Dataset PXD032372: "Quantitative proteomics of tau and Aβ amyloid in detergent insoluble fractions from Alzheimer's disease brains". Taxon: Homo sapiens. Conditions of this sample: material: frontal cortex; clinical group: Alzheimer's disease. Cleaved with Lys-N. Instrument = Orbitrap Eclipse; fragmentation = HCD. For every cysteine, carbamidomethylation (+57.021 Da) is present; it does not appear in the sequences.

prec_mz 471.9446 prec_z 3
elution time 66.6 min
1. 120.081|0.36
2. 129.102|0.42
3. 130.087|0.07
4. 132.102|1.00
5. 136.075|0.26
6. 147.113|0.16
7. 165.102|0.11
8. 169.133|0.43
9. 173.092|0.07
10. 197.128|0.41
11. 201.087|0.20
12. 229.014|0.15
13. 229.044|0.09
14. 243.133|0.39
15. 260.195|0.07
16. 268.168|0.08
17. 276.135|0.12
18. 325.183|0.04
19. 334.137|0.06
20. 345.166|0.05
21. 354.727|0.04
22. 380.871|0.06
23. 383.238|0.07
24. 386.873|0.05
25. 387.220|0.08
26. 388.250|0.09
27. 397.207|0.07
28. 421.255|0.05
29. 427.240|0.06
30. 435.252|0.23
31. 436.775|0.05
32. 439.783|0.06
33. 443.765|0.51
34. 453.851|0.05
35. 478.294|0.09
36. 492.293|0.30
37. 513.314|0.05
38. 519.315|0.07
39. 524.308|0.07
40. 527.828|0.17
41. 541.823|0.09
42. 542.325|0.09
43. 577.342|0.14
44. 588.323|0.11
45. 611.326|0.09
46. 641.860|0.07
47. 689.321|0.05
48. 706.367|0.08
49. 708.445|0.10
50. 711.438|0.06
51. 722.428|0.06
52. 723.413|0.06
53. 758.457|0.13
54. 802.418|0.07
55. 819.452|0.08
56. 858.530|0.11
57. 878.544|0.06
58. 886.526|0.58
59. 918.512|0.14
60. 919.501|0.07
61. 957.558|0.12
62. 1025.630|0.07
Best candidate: KRNVIFQPVAEL
Match probability: 0.99
Molecular formula: C65H108N18O17; Monoisotopic mass: 1412.8140 Da; Precursor mass error: -1.4 ppm; Explained intensity: 58%; Backbone bonds with an ion: 6 of 11; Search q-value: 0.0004; Source protein: ATP-dependent 6-phosphofructokinase, platelet type (PFKP, Q01813); Precursor neutral mass: 1412.812 Da; Order not shown by the fragments: K1-F6
Marked peaks:
1. 120.081|0.36 imm F
2. 129.102|0.42 n/a
3. 130.087|0.07 n/a
4. 132.102|1.00 y1
5. 136.075|0.26 n/a
6. 147.113|0.16 n/a
7. 165.102|0.11 n/a
8. 169.133|0.43 int(PV-CO)
9. 173.092|0.07 int(AE-CO)
10. 197.128|0.41 int(PV)
11. 201.087|0.20 int(AE)
12. 229.014|0.15 n/a
13. 229.044|0.09 n/a
14. 243.133|0.39 y2-H2O
15. 260.195|0.07 n/a
16. 268.168|0.08 n/a
17. 276.135|0.12 int(FQ)
18. 325.183|0.04 int(QPV)
19. 334.137|0.06 n/a
20. 345.166|0.05 n/a
21. 354.727|0.04 n/a
22. 380.871|0.06 n/a
23. 383.238|0.07 n/a
24. 386.873|0.05 n/a
25. 387.220|0.08 n/a
26. 388.250|0.09 n/a
27. 397.207|0.07 int(PVAE)
28. 421.255|0.05 n/a
29. 427.240|0.06 n/a
30. 435.252|0.23 b7-NH3^2
31. 436.775|0.05 n/a
32. 439.783|0.06 n/a
33. 443.765|0.51 b7^2
34. 453.851|0.05 n/a
35. 478.294|0.09 n/a
36. 492.293|0.30 b8^2
37. 513.314|0.05 n/a
38. 519.315|0.07 n/a
39. 524.308|0.07 n/a
40. 527.828|0.17 n/a
41. 541.823|0.09 b9^2
42. 542.325|0.09 b9^2+i
43. 577.342|0.14 b10^2
44. 588.323|0.11 n/a
45. 611.326|0.09 n/a
46. 641.860|0.07 b11^2
47. 689.321|0.05 n/a
48. 706.367|0.08 n/a
49. 708.445|0.10 n/a
50. 711.438|0.06 n/a
51. 722.428|0.06 n/a
52. 723.413|0.06 n/a
53. 758.457|0.13 b6
54. 802.418|0.07 n/a
55. 819.452|0.08 n/a
56. 858.530|0.11 a7
57. 878.544|0.06 n/a
58. 886.526|0.58 b7
59. 918.512|0.14 n/a
60. 919.501|0.07 n/a
61. 957.558|0.12 n/a
62. 1025.630|0.07 n/a